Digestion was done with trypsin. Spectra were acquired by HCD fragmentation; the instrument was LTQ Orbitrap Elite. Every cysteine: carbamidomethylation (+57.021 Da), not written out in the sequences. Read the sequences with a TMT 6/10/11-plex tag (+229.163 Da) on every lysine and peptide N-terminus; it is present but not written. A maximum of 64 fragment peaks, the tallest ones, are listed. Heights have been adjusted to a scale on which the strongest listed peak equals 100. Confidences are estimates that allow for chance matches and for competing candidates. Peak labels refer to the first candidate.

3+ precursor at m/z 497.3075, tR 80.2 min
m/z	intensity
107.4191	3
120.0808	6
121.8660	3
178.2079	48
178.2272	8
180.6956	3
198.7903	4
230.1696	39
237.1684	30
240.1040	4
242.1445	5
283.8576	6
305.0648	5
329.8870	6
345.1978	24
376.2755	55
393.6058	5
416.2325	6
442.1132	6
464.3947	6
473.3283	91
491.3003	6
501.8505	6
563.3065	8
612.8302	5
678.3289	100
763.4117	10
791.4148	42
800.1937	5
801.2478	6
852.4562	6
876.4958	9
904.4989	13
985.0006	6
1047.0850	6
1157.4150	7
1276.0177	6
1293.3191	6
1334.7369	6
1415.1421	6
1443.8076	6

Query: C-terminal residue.
K, that is, lysine.

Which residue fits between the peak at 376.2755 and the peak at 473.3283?
The distance between the peaks is 97.0528, which fits the residue mass of proline (P), 97.0528.

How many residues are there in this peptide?
Residue count: 9.

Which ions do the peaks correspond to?
376.28 (y1) | 473.33 (y2) | 237.17 (y2++) | 345.20 (b1) | 416.23 (b2) | 563.31 (b3) | 678.33 (b4) | 791.41 (b5) | 904.50 (b6) | 491.30 (parent-H2O+++) | 120.08 (immonium F) | 230.17 (intact tag)

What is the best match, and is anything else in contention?
N[Deamidated]AFDLLLPK (0.99)

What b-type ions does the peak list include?
b1, b2, b3, b4, b5 and b6.

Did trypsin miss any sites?
No missed cleavages.

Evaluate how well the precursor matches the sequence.
Taking 497.3059 as the calculated m/z, the error equals +3.3 ppm.

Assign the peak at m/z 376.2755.
m/z 376.2755 corresponds to y1, i.e. the last residue (K), charge 1+.